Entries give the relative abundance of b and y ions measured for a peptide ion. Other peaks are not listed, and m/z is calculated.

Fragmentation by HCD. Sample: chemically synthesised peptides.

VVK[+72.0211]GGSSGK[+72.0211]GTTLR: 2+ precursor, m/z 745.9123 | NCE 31
175.119(9.5) <y(1)>;199.144(17.8) <b(2)>;288.203(4.5) <y(2)>;389.251(5.6) <y(3)>;399.260(22.9) <b(3)>
456.282(2.4) <b(4)>;489.764(0.1) <y(9)²⁺>;490.298(1.7) <y(4)>;501.267(0.6) <b(10)²⁺>;513.303(0.6) <b(5)>
518.275(1.1) <y(10)²⁺>;546.786(0.9) <y(11)²⁺>;547.320(20.8) <y(5)>;600.335(1.1) <b(6)>;646.844(37.2) <y(12)²⁺>
687.367(0.9) <b(7)>;696.378(4.1) <y(13)²⁺>;744.389(0.5) <b(8)>;747.436(3.9) <y(6)>;804.457(14.2) <y(7)>
891.489(16.3) <y(8)>;944.505(0.4) <b(9)>;978.521(11.7) <y(9)>;1001.526(0.2) <b(10)>;1035.543(26.0) <y(10)>
1092.564(100.0) <y(11)>;1203.622(0.1) <b(12)>;1292.680(32.9) <y(12)>;1391.749(1.3) <y(13)>

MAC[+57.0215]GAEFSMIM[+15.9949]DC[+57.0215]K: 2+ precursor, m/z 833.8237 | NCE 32
147.113(88.0) <y(1)>;203.085(100.0) <b(2)>;420.137(59.3) <b(4)>;450.685(35.1) <y(7)²⁺>;569.206(9.8) <y(4)>
588.740(8.0) <y(9)²⁺>;813.330(1.5) <y(6)>;900.362(2.4) <y(7)>;1304.532(13.5) <y(11)>

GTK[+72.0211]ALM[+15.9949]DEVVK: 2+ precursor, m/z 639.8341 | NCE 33
147.113(39.0) <y(1)>;159.076(11.9) <b(2)>;246.181(31.0) <y(2)>;272.160(13.3) <b(5)²⁺>;345.250(17.4) <y(3)>
359.193(36.2) <b(3)>;430.230(17.9) <b(4)>;474.292(19.4) <y(4)>;543.314(3.7) <b(5)>;560.800(22.2) <y(9)²⁺>
589.319(21.2) <y(5)>;690.349(3.7) <b(6)>;736.355(41.7) <y(6)>;849.439(69.6) <y(7)>;920.476(100.0) <y(8)>
934.419(2.8) <b(8)>;1120.592(20.4) <y(9)>